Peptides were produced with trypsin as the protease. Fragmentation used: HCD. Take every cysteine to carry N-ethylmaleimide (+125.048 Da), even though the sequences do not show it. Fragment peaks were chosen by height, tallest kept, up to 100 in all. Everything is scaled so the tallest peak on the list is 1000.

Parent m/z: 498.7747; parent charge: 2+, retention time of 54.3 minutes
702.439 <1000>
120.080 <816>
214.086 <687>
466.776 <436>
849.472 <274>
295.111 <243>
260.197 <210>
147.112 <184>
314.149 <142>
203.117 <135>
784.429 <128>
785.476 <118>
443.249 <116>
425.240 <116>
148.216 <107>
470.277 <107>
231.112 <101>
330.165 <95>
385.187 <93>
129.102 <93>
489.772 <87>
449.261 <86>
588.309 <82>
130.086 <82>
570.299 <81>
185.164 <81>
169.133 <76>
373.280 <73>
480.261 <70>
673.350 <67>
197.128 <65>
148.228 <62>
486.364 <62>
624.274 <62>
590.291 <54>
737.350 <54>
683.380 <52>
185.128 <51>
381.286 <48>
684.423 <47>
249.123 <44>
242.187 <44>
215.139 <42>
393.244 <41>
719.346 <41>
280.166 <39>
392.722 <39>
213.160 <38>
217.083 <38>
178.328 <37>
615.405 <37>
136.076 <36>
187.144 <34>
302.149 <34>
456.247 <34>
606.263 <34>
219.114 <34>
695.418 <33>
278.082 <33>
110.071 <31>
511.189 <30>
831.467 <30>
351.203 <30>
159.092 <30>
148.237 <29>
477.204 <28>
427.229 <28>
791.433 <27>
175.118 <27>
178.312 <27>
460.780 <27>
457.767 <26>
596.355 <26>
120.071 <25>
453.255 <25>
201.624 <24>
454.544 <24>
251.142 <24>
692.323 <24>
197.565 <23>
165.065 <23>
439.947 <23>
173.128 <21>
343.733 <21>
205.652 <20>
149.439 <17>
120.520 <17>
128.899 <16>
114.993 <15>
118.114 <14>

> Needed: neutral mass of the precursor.
995.535 Da, obtained as 2 × (m/z − 1.00728).

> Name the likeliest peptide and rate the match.
#1 FM(ox)SELILK (0.99)

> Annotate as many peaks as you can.
y6 702.439, F immonium 120.080, p-CH4SO++ 466.776, y7 849.472, b2 295.111, y2 260.197, y1 147.112, y7-CH4SO 785.476, internal SELI 443.249, y7++ 425.240, b2-CH4SO 231.112, internal SEL 330.165, y1-H2O 129.102, p-H2O++ 489.772, y1-NH3 130.086, y3 373.280, b6-CH4SO 673.350, y4 486.364, b5 624.274, b6 737.350, y6-H2O 684.423, y2-H2O 242.187, y7-CH4SO++ 393.244, b6-H2O 719.346, internal SE 217.083, y5 615.405, b5-H2O 606.263, b4 511.189, y7-H2O 831.467, internal M(ox)SEL 477.204

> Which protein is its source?
UDP-glucose 4-epimerase (Rt10032_c02g0936, A0A511K9A6, Rhodotorula toruloides), residues 197 to 204; it is shared, with other genes numbering 2.